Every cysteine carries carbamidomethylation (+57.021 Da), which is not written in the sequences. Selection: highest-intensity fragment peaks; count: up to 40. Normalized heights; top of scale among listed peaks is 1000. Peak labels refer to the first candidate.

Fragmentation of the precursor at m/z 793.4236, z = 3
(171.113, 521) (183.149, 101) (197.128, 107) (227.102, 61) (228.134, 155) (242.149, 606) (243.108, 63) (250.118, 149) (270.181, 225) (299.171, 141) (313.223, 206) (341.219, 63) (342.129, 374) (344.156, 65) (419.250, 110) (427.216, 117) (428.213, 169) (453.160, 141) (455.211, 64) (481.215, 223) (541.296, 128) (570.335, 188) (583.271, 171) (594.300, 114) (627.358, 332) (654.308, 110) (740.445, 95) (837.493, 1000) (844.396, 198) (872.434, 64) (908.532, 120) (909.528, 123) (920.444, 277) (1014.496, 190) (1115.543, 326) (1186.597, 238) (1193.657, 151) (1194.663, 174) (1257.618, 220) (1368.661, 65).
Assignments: y5 (570.335) | y6 +G (627.358) | y7 +L (740.445) | y8 +P (837.493) | y8 2+ (419.250) | y9 +A (908.532) | y12 +PST (1193.657) | b2 +VA (171.113) | b3 +V (270.181) | b9 (872.434) | int. GQI (299.171) | y9 iso1 (909.528) | y12 iso1 (1194.663)
What it could be: {"VAVLSTGDEVVDPSTAPLGPGQIR": 0.90}
PTMs: none
Molecular formula: C103H172N28O36
Calculated mass: 2377.2489 Da
Precursor mass error: +0.0 ppm
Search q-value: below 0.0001
Measured neutral mass: 2377.249 Da
Stretches of unproven order: V1-A2, L4-E9, V10-D12, P13-T15, P20-R24

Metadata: Species sampled: Chlamydomonas reinhardtii. Experimental condition: material: soluble secretome of mating gametes; extract: SDS-PAGE gel slice, tryptic digest. The digesting enzyme was trypsin. What were the spectra measured on? Orbitrap Fusion.